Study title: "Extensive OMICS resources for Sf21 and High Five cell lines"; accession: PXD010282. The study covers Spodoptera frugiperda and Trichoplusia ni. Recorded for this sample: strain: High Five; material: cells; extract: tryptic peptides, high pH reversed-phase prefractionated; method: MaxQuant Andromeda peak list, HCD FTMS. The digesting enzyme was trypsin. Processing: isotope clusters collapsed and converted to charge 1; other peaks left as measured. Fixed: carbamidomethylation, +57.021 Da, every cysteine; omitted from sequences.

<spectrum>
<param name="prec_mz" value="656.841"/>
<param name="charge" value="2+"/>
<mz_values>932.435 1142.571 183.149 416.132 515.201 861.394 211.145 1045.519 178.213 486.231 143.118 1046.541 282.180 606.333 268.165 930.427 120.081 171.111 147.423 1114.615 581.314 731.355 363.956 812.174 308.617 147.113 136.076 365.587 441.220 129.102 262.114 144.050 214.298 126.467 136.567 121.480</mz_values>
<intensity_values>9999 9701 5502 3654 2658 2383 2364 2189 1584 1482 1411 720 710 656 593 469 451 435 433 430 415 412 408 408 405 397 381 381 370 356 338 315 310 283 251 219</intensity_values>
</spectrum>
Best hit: GLPIAMMLHSDK [confident]
Elemental formula: C57H97N15O16S2
Explained intensity: 70%
Backbone bonds with an ion: 6 of 11
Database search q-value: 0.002
Precursor neutral mass: 1311.667 Da
Order not shown by the fragments: G1-L2, M6-L8, H9-D11
Annotated peaks: y1-H2O 129.102; a2 143.118; y1 147.113; b2 171.111; LP-CO internal 183.149; LP internal 211.145; b3 268.165; PIA internal 282.180; y4 486.231; y7 861.394; y8 932.435; y9 1045.519; y10 1142.571